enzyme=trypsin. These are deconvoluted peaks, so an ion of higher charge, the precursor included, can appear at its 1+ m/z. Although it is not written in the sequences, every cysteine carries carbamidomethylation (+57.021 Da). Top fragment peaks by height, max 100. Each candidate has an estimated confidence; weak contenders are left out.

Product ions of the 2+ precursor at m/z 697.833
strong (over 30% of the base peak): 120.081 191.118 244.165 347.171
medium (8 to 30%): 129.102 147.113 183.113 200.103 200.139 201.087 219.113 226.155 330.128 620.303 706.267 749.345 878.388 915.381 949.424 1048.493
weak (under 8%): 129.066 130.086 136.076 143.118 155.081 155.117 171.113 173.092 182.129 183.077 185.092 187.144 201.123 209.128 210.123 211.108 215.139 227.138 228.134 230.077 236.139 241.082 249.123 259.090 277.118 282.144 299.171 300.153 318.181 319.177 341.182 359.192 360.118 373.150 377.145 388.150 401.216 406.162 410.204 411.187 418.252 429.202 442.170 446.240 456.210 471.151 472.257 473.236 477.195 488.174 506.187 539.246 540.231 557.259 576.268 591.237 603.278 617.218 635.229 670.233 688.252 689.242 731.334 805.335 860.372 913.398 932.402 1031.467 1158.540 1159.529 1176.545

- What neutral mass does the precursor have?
  That works out to 1393.651 Da: (m/z − 1.00728) × 2.

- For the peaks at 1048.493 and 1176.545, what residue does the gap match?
  A residue mass of 128.059, that of glutamine (Q), matches the observed gap of 128.052.

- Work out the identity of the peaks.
  244.165 -> y2+; 120.081 -> Imm-F; 347.171 -> b3+; 191.118 -> a2+; 219.113 -> b2+; 949.424 -> y8+; 200.103 -> internal AQ; 200.139 -> internal QV-CO; 226.155 -> y2-H2O+; 201.087 -> internal AE; 1048.493 -> y9+; 129.102 -> y1-H2O+; 749.345 -> y6+; 878.388 -> y7+; 620.303 -> y5+; 147.113 -> y1+; 330.128 -> internal AEE; 377.145 -> internal FND; 473.236 -> y4+; 228.134 -> internal QV; 299.171 -> internal AQV; 506.187 -> internal EFND; 282.144 -> internal VAE-H2O; 259.090 -> internal EE; 359.192 -> y3+; 171.113 -> internal VA; 446.240 -> b4+; 183.077 -> internal AE-H2O; 456.210 -> y4-NH3+; 1159.529 -> y10-NH3+; 860.372 -> y7-H2O+; 173.092 -> internal AE-CO; 319.177 -> a3+; 1158.540 -> y10-H2O+; 300.153 -> internal VAE; 130.086 -> y1-NH3+; 932.402 -> y8-NH3+; 477.195 -> internal AEEF; 341.182 -> y3-H2O+; 277.118 -> internal EF; 230.077 -> internal ND; 603.278 -> y5-NH3+; 241.082 -> internal EE-H2O; 406.162 -> internal EEF; 388.150 -> internal EEF-H2O; 143.118 -> internal VA-CO; 227.138 -> y2-NH3+; 1176.545 -> y10+; 249.123 -> internal EF-CO; 1031.467 -> y9-NH3+; 731.334 -> y6-H2O+

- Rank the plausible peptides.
  FAQVAEEFNDPK
Match confidence: near certain, 99%
Other candidates: none close

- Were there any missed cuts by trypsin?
  Count: 0.

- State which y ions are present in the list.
  y1, y2, y3, y4, y5, y6, y7, y8, y9 and y10.

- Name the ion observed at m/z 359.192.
  m/z 359.192 = y3+; the last 3 residues (DPK), charge 1+.